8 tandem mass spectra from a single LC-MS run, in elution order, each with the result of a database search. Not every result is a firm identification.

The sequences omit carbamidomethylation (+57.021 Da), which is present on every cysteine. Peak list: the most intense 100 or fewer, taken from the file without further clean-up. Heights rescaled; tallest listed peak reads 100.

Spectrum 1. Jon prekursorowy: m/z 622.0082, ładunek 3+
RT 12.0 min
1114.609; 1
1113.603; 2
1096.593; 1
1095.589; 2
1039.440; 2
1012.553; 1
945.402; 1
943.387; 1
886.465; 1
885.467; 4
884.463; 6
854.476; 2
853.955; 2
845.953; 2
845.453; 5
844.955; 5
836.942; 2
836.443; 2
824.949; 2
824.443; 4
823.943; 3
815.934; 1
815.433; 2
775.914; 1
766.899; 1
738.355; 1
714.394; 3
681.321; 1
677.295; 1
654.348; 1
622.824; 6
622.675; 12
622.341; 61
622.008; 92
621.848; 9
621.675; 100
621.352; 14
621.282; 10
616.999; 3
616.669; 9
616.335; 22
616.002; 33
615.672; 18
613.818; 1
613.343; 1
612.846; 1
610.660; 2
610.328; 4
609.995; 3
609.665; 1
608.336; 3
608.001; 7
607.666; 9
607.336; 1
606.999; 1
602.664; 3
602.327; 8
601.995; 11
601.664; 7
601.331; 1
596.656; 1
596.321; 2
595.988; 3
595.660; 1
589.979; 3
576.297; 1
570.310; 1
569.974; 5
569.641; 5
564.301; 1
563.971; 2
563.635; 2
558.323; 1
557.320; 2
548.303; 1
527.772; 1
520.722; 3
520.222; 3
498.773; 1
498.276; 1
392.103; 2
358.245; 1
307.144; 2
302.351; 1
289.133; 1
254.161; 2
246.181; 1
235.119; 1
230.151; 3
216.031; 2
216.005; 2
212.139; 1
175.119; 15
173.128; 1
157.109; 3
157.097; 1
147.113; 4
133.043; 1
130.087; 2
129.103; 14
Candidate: RPEEVTRPGERPQRR as its M+1 isotope
Assignment confidence: firm, 99%
Other contenders: none
Peak labels: y1 = 175.12; y8^2+ = 498.28; y14^2+ = 853.96; y14^3+ = 569.64; b2 = 254.16; b10^2+ = 576.30; b11^2+ = 654.35; b13^2+ = 766.90; b14^2+ = 844.96; y1-H2O = 157.11; y6-NH3 = 824.44; b14-NH3^2+ = 836.44; precursor-H2O^3+ = 615.67; precursor-NH3^3+ = 616.00; precursor^3+ = 621.68; y14^3+ isotope = 569.97; y14^3+ 2nd isotope = 570.31; precursor-NH3^3+ isotope = 616.34; precursor-NH3^3+ 2nd isotope = 616.67; precursor-NH3^3+ 3rd isotope = 617.00; precursor^3+ isotope = 622.01; precursor^3+ 2nd isotope = 622.34; precursor^3+ 3rd isotope = 622.68; b14-NH3^2+ isotope = 836.94; b14^2+ isotope = 845.45; b14^2+ 2nd isotope = 845.95

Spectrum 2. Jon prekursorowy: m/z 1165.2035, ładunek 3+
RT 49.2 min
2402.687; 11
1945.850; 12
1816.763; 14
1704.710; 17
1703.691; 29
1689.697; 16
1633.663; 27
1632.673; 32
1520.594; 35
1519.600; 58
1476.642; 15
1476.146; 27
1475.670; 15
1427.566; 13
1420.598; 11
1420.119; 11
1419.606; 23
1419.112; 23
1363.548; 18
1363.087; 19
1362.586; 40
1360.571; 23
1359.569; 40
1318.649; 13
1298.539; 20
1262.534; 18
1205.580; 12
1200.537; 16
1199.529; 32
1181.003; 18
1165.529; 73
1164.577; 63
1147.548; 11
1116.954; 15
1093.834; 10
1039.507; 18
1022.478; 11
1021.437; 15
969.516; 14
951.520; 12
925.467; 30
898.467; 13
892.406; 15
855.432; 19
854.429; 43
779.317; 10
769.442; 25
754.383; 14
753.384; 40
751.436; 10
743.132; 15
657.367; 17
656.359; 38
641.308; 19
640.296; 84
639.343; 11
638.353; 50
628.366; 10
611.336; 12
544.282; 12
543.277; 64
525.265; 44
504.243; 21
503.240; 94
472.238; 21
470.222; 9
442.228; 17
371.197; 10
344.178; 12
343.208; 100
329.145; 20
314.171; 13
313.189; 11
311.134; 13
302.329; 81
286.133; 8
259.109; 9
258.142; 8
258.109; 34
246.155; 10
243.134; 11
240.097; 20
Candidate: TIEQALIEAYKGDDELALCCCNATLHCPAR as its M+1 isotope
Assignment confidence: fair, 80%
Other contenders: TIEQAIIEAYKGDDELALCCCNATLHCPAR as its M+1 isotope - speculative, 20%
Peak labels under the best match: y2 = 246.16; y3 = 343.21; y4 = 503.24; y5 = 640.30; y6 = 753.38; y7 = 854.43; y8 = 925.47; y9 = 1039.51; y10 = 1199.53; y11 = 1359.57; y12 = 1519.60; y13 = 1632.67; y14 = 1703.69; y16 = 1945.85; y19^2+ = 1116.95; y20^2+ = 1181.00; y21^2+ = 1262.53; y23^2+ = 1362.59; y24^2+ = 1419.11; y25^2+ = 1475.67; b3 = 344.18; b4 = 472.24; b5 = 543.28; b6 = 656.36; b7 = 769.44; b9 = 969.52; b20^2+ = 1147.55; y9-NH3 = 1022.48; b5-H2O = 525.27; b6-H2O = 638.35; b6-NH3 = 639.34; b7-H2O = 751.44; b9-H2O = 951.52; a6 = 628.37; internal-EQ-H2O = 240.10; internal-IE = 243.13; internal-EQ = 258.11; internal-EQA-H2O = 311.13; internal-IEA = 314.17; internal-EQA = 329.15; internal-IEQA = 442.23; internal-EQ isotope = 259.11; y4 isotope = 504.24; b5 isotope = 544.28; b6 isotope = 657.37; y6 isotope = 754.38; y7 isotope = 855.43; y10 isotope = 1200.54; y11 isotope = 1360.57; y23^2+ isotope = 1363.09; y24^2+ isotope = 1419.61; y24^2+ 2nd isotope = 1420.12; y12 isotope = 1520.59; y13 isotope = 1633.66

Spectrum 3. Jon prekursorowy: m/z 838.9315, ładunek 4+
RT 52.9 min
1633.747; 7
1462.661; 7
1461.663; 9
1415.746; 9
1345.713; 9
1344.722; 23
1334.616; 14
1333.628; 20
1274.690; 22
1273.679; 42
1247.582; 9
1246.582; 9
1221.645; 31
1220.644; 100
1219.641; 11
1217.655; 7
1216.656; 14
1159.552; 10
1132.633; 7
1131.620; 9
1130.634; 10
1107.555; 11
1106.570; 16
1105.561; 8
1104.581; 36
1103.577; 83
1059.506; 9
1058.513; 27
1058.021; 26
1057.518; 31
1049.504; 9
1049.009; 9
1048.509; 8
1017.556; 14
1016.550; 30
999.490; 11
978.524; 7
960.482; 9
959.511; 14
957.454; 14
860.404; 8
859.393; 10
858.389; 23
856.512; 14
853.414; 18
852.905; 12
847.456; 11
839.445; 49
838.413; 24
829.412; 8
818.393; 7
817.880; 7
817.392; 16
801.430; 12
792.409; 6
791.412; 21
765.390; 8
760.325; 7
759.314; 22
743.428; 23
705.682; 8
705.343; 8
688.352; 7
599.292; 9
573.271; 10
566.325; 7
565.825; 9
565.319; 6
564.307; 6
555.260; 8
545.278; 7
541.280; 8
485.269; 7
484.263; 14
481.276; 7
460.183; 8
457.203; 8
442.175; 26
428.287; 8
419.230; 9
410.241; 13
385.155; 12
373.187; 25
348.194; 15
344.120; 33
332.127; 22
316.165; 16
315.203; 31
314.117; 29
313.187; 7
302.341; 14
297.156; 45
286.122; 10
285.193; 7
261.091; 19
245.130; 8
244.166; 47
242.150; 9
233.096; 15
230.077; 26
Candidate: VLYLGAASGTTVSHVSDIVGPTGAVYAVEFSQR as its M+1 isotope
Assignment confidence: tentative, 60%
Other contenders: none
Peak labels: y6 = 765.39; y8 = 999.49; y16^2+ = 847.46; b13 = 1220.64; y3-NH3 = 373.19; y9-NH3^2+ = 541.28; y20-H2O^2+ = 1057.52; b11-H2O = 1016.55; b11-H2O isotope = 1017.56; y20-H2O^2+ isotope = 1058.02; b13 isotope = 1221.65

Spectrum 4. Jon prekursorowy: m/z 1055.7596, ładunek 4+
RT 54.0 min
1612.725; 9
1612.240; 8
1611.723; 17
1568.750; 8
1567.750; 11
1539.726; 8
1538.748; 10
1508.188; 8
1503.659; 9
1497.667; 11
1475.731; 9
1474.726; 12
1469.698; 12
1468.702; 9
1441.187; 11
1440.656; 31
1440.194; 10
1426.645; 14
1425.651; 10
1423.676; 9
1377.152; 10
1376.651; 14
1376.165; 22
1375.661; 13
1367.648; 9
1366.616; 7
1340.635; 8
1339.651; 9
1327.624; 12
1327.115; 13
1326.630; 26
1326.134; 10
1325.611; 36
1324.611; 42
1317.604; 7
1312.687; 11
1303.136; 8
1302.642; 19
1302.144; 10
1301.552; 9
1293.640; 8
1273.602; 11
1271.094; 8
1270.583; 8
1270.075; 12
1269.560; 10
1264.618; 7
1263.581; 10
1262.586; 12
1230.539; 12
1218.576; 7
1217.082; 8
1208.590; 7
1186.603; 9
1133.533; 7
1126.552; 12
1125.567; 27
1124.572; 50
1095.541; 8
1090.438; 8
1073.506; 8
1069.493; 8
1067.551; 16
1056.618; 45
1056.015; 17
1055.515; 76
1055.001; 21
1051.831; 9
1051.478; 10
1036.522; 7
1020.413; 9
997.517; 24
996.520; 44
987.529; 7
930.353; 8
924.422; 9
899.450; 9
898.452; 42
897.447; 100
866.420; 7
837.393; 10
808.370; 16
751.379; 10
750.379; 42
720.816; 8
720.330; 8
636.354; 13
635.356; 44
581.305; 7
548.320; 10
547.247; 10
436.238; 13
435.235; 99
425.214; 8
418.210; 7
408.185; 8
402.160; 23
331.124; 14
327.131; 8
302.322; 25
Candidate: SENAMDTDRPIASNIGLGGEIHMQIVESQGAVFDSIPYR as its M+2 isotope
Assignment confidence: fair, 70%
Other contenders: SENAMDTDRPIASNIGLGGEIHMQIVESQ[Deamidated]GAVFDSIPYR as its M+1 isotope - speculative, 20%; SENAMDTDRPIASNIGLGGEIHMQ[Deamidated]IVESQGAVFDSIPYR as its M+1 isotope - speculative, 5%
Peak labels under the best match: y3 = 435.24; y4 = 548.32; y5 = 635.36; y6 = 750.38; y7 = 897.45; y8 = 996.52; y9 = 1067.55; y10 = 1124.57; y12 = 1339.65; y13 = 1468.70; y14 = 1567.75; y19^2+ = 1095.54; y22^2+ = 1217.08; y24^2+ = 1302.14; b3 = 331.12; b4 = 402.16; b9 = 1020.41; b11 = 1230.54; b12 = 1301.55; b15^2+ = 808.37; b25^2+ = 1326.13; b26^2+ = 1375.66; b27^2+ = 1440.19; y3-NH3 = 418.21; y22-NH3^2+ = 1208.59; y23-H2O^2+ = 1264.62; y24-NH3^2+ = 1293.64; b25-NH3^2+ = 1317.60; b29-H2O^2+ = 1538.75; y3 isotope = 436.24; y5 isotope = 636.35; y6 isotope = 751.38; y7 isotope = 898.45; y7 2nd isotope = 899.45; y8 isotope = 997.52; y10 isotope = 1125.57; y24^2+ isotope = 1302.64; y24^2+ 2nd isotope = 1303.14; b25^2+ isotope = 1326.63; b26^2+ isotope = 1376.17; y13 isotope = 1469.70; y14 isotope = 1568.75

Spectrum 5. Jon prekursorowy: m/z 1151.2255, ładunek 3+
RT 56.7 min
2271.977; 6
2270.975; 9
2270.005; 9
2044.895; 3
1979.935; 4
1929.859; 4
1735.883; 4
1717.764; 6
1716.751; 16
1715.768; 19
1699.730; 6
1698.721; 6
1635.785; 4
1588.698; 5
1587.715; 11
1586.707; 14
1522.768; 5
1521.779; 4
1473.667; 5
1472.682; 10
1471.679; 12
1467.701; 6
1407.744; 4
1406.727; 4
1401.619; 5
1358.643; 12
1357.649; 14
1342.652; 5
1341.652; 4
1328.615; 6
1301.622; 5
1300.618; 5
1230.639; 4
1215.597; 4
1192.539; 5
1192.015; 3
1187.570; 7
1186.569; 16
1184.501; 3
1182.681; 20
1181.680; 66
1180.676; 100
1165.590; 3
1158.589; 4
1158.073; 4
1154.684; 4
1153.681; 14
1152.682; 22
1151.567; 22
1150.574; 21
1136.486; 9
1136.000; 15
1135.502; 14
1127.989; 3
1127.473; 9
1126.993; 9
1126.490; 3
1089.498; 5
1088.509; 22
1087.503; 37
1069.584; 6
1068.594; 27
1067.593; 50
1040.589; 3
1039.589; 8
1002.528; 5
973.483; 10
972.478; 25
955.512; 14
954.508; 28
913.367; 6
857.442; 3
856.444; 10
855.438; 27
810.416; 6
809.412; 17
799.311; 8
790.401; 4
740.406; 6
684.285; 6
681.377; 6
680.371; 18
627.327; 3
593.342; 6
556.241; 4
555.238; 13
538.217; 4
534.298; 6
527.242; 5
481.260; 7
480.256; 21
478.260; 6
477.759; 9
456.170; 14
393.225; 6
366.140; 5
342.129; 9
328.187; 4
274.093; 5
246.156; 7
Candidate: MRLPEIDVLLPEDNVEDNGNVDYESLSFAR as its M+2 isotope
Assignment confidence: good, 95%
Other contenders: none
Peak labels: y2 = 246.16; y3 = 393.23; y4 = 480.26; y5 = 593.34; y6 = 680.37; y7 = 809.41; y8 = 972.48; y9 = 1087.50; y10 = 1186.57; y11 = 1300.62; y12 = 1357.65; y13 = 1471.68; y14 = 1586.71; y15 = 1715.77; y20 = 2270.01; y20^2+ = 1135.50; b5 = 627.33; b6 = 740.41; b7 = 855.44; b8 = 954.51; b8^2+ = 477.76; b9 = 1067.59; b9^2+ = 534.30; b10 = 1180.68; b13 = 1521.78; y15-NH3 = 1698.72; y20-H2O^2+ = 1126.49; y20-NH3^2+ = 1126.99; y26-H2O^2+ = 1467.70; a9 = 1039.59; a10 = 1152.68; internal-IDV = 328.19; internal-PED = 342.13; internal-PEDN = 456.17; internal-PEDNV = 555.24; internal-PEDNVE = 684.29; b8^2+ isotope = 478.26; y4 isotope = 481.26; internal-PEDNV isotope = 556.24; y6 isotope = 681.38; y7 isotope = 810.42; b7 isotope = 856.44; b7 2nd isotope = 857.44; b8 isotope = 955.51; y8 isotope = 973.48; a9 isotope = 1040.59; b9 isotope = 1068.59; y9 isotope = 1088.51; y20^2+ isotope = 1136.00; a10 isotope = 1153.68; a10 2nd isotope = 1154.68; b10 isotope = 1181.68; b10 2nd isotope = 1182.68; y10 isotope = 1187.57; y11 isotope = 1301.62; y12 isotope = 1358.64; y13 isotope = 1472.68; y14 isotope = 1587.72; y15-NH3 isotope = 1699.73

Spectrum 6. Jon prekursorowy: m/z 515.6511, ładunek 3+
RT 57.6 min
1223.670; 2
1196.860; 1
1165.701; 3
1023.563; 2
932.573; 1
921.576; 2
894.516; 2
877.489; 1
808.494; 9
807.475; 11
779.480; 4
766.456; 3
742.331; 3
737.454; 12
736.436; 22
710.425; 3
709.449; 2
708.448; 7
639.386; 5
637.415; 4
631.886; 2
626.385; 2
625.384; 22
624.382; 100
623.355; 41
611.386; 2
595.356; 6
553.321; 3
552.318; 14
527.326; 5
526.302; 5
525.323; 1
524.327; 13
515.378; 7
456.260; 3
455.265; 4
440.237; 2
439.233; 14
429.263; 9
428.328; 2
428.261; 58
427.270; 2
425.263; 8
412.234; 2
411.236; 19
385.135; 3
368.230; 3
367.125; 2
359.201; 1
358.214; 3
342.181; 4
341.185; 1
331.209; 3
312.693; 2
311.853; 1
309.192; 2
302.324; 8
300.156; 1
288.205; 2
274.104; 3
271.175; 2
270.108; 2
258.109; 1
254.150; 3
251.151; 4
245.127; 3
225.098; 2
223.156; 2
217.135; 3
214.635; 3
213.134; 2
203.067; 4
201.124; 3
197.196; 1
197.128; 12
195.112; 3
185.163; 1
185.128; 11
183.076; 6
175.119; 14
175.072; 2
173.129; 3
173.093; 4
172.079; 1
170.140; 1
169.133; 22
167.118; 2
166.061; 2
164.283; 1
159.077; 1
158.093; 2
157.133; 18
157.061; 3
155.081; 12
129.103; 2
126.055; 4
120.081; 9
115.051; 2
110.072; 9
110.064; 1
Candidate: LAPPPFLALPVPGVR as its M+1 isotope
Assignment confidence: firm, 99%
Other contenders: none
Peak labels: y1 = 175.12; y3 = 331.21; y4 = 428.26; y4^2+ = 214.64; y5 = 527.33; y6 = 624.38; y6^2+ = 312.69; y7 = 737.45; y8 = 808.49; y9 = 921.58; y11 = 1165.70; y12^2+ = 631.89; b2 = 185.13; b6 = 623.36; b7 = 736.44; b8 = 807.48; y1-NH3 = 158.09; y4-NH3 = 411.24; b2-H2O = 167.12; a2 = 157.13; a6 = 595.36; a7 = 708.45; a8 = 779.48; internal-PG = 155.08; internal-PV-CO = 169.13; internal-PP = 195.11; internal-PV = 197.13; internal-PF-CO = 217.14; internal-PF = 245.13; internal-VPG = 254.15; internal-PPF = 342.18; internal-PFL = 358.21; internal-PPPF = 439.23; internal-PPFL = 455.27; internal-PPFLA = 526.30; internal-PPPFL = 552.32; internal-PPFLAL = 639.39; Imm-F = 120.08; y4 isotope = 429.26; internal-PPPF isotope = 440.24; internal-PPPFL isotope = 553.32; y6 isotope = 625.38; y6 2nd isotope = 626.39; a7 isotope = 709.45

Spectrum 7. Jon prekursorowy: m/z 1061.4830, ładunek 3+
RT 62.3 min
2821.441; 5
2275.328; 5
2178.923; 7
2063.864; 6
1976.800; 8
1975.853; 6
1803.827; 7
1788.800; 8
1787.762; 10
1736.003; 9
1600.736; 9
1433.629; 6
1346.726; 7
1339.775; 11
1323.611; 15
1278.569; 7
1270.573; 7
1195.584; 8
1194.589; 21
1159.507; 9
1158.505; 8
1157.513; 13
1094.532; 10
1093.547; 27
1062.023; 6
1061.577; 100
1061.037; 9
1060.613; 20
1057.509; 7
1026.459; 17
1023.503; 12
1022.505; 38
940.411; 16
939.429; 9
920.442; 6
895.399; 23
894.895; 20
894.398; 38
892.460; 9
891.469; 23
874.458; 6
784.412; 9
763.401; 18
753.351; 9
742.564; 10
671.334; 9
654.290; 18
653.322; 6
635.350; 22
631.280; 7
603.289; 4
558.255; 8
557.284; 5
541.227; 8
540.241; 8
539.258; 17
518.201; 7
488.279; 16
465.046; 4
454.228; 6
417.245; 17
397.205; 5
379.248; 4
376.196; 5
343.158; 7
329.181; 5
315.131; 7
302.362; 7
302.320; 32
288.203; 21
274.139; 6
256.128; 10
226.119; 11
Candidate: YGINEAEYPQIDPPCYIMSWVDYSNR as its M+2 isotope
Assignment confidence: good, 90%
Other contenders: none
Peak labels: y3 = 376.20; y4 = 539.26; y5 = 654.29; y6 = 753.35; y7 = 939.43; y8 = 1026.46; y9 = 1157.51; y10 = 1270.57; y11 = 1433.63; y14 = 1787.76; y14^2+ = 894.40; b8 = 940.41; b6-NH3 = 631.28; internal-NEA = 315.13; internal-PQID = 454.23; y14^2+ isotope = 894.90; y14^2+ 2nd isotope = 895.40

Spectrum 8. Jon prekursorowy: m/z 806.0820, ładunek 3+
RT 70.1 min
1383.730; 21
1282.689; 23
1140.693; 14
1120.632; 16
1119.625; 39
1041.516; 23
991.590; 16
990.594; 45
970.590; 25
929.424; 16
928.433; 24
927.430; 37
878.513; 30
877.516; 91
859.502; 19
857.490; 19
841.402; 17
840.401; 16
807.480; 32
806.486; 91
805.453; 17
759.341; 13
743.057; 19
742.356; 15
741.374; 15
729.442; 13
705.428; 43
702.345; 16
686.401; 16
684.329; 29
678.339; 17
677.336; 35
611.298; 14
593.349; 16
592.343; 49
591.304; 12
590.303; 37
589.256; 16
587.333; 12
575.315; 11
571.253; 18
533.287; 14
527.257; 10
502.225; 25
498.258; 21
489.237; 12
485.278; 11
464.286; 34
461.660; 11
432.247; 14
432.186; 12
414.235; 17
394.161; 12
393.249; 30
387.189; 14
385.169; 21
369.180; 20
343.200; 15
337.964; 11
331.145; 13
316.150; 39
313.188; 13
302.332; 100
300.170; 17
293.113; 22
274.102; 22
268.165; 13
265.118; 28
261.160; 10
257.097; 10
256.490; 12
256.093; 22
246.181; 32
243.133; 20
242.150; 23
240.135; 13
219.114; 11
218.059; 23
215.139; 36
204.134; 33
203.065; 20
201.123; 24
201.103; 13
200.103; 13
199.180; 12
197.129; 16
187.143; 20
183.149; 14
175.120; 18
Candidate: SDIWSLGCITYELATLQAFVK as its M+1 isotope
Assignment confidence: firm, 99%
Other contenders: none
Peak labels: y2 = 246.18; y3 = 393.25; y3^2+ = 197.13; y4 = 464.29; y5 = 592.34; y6 = 705.43; y8 = 877.52; y9 = 990.59; y10 = 1119.63; y11 = 1282.69; y12 = 1383.73; b2 = 203.07; b3 = 316.15; b4 = 502.23; b5 = 589.26; b6 = 702.35; y5-NH3 = 575.32; y8-H2O = 859.50; b5-H2O = 571.25; b6-H2O = 684.33; internal-LQA = 313.19; internal-LGC = 331.15; internal-TYE = 394.16; internal-ATLQ = 414.24; y5 isotope = 593.35; y8 isotope = 878.51; y9 isotope = 991.59; y10 isotope = 1120.63

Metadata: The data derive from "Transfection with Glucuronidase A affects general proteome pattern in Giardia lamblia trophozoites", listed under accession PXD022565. The sample was obtained from Giardia duodenalis assemblage B. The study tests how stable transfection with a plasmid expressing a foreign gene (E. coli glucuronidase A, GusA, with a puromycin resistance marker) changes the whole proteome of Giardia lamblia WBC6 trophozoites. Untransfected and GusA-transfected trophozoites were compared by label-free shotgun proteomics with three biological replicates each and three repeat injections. Conditions of this sample: strain: WBC6; material: trophozoites; genotype: wild type (untransfected); medium: modified TYI-S-33. Proteolysis: trypsin. The fragmentation method was HCD, and the measurements were made on Q Exactive HF.